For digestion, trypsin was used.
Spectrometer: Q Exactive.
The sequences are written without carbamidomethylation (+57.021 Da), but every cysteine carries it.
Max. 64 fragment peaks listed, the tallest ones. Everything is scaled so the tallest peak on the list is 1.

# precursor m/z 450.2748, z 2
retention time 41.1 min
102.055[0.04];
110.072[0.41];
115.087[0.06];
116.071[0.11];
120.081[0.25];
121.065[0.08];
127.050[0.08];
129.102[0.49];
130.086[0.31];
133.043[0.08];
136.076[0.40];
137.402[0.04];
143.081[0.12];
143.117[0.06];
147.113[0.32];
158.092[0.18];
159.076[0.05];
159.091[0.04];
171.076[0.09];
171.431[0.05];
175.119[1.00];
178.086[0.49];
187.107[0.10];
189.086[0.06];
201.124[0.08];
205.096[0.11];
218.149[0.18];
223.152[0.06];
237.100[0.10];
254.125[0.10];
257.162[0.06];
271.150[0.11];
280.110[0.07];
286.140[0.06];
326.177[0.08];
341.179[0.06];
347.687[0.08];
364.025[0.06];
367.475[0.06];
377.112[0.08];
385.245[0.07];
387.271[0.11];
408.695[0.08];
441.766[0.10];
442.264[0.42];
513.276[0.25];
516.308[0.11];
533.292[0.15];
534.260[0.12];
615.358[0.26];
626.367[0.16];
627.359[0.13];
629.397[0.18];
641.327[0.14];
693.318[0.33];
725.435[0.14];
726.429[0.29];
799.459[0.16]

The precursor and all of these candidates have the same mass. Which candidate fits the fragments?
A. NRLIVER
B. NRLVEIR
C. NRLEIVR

Chosen: C (NRLEIVR). For the b and y ions, the match counts are 5 for A, 5 for B and 8 for C.

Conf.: 98%
Annotated peaks:
y1: 175.119
y3: 387.271
y4: 516.308
y5: 629.397
b2: 271.150
b4: 513.276
b5: 626.367
b6: 725.435
y1-17: 158.092
y2-17: 257.162
b2-17: 254.125
parent-17(2+): 441.766
imm(E): 102.055